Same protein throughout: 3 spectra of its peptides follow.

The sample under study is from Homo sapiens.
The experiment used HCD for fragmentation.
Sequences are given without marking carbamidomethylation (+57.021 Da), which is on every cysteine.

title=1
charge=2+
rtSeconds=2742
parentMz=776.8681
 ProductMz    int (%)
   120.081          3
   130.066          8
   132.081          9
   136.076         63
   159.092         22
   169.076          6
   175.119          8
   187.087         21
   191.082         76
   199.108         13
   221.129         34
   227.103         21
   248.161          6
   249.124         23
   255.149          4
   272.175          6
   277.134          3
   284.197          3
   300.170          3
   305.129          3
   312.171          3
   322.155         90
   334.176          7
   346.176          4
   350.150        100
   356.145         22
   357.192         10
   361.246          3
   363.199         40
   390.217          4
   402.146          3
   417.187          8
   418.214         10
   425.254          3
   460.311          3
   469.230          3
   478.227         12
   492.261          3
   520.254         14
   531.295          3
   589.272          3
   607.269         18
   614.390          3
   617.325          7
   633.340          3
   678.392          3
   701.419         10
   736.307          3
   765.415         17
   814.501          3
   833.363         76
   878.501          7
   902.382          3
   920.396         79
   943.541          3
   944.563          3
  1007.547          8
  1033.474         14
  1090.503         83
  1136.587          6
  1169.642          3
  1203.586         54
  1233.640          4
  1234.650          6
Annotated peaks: 350.150 b2+ | 322.155 a2+ | 1090.503 y10+ | 920.396 y8+ | 833.363 y7+ | 136.076 immonium Y | 1203.586 y11+ | 363.199 y3+ | 159.092 immonium W | 356.145 int(PEE) | 227.103 int(PE) | 607.269 y5+ | 1033.474 y9+ | 520.254 b4+ | 199.108 int(PE-CO) | 478.227 y4+ | 357.192 int(WLG) | 175.119 y1+ | 417.187 y7++ | 272.175 int(WL-CO) | 346.176 y3-NH3+ | 736.307 y6+ | 492.261 a4+ | 300.170 int(WL) | 902.382 y8-H2O+ | 633.340 b5+ | 284.197 int(LGL)
Match: YWLGLSPEEDSTR
Probability: 99%

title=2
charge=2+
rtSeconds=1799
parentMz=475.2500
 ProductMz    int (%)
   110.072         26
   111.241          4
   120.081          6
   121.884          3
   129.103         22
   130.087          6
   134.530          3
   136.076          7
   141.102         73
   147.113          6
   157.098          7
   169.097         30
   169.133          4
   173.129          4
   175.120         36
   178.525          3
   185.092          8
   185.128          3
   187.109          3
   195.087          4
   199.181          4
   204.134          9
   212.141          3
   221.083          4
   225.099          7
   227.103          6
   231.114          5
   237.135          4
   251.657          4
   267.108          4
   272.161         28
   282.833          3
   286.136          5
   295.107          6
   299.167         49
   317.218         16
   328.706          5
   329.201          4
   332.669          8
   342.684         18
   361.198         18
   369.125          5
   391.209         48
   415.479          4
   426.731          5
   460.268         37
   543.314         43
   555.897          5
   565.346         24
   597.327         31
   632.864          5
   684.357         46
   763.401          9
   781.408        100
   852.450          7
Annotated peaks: 781.408 y6+ | 141.102 a2+ | 299.167 y4++ | 391.209 y6++ | 684.357 y5+ | 460.268 y3+ | 175.120 y1+ | 597.327 y4+ | 169.097 b2+ | 110.072 immonium H | 342.684 y5++ | 361.198 y2+ | 763.401 y6-H2O+ | 185.092 int(PS) | 225.099 int(SH) | 157.098 int(PS-CO) | 852.450 y7+ | 426.731 y7++ | 237.135 int(HV)
Match: PAPSHVWR
Probability: 90%

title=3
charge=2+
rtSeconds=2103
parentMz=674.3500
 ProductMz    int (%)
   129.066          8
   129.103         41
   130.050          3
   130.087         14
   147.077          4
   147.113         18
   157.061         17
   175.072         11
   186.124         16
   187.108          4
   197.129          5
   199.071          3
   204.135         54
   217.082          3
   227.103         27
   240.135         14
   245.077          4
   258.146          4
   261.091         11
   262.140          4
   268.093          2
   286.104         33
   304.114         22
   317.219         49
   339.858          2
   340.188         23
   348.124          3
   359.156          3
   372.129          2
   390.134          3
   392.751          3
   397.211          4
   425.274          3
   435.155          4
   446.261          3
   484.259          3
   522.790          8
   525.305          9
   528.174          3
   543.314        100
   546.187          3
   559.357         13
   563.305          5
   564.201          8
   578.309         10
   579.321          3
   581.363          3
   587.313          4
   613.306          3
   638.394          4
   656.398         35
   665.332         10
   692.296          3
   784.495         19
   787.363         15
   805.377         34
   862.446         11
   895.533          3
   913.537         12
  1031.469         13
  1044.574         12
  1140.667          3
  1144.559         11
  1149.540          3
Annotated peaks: 543.314 y5+ | 204.135 y2+ | 317.219 y3+ | 129.103 y1-H2O+ | 656.398 y6+ | 805.377 b7+ | 286.104 b3-H2O+ | 227.103 int(PE) | 340.188 int(IPE) | 304.114 b3+ | 784.495 y7+ | 147.113 y1+ | 157.061 b2-H2O+ | 186.124 y2-H2O+ | 787.363 b7-H2O+ | 130.087 y1-NH3+ | 240.135 int(EK-H2O) | 1031.469 b9+ | 1044.574 y9+ | 913.537 y8+ | 261.091 int(EM) | 175.072 b2+ | 1144.559 b10+ | 578.309 y10-H2O++ | 525.305 y5-H2O+ | 564.201 b5+ | 522.790 y9++ | 587.313 y10++ | 435.155 b4+ | 397.211 int(PEIG) | 638.394 y6-H2O+ | 258.146 int(EK) | 147.077 a2+ | 187.108 y2-NH3+ | 446.261 y4+ | 199.071 int(SE-H2O) | 348.124 int(SEM) | 692.296 b6+ | 390.134 int(EME) | 546.187 b5-H2O+ | 217.082 int(SE) | 895.533 y8-H2O+ | 392.751 y7++
Match: SSEMEKIPEIGK
Probability: 90%

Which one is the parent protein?
C-type lectin domain family 12 member A (CLEC12A, Q5QGZ9).

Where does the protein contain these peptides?
SSEMEKIPEIGK (15-26), PAPSHVWR (33-40), YWLGLSPEEDSTR (189-201).

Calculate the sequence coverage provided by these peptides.
That is 33 of 265 residues, so 12%.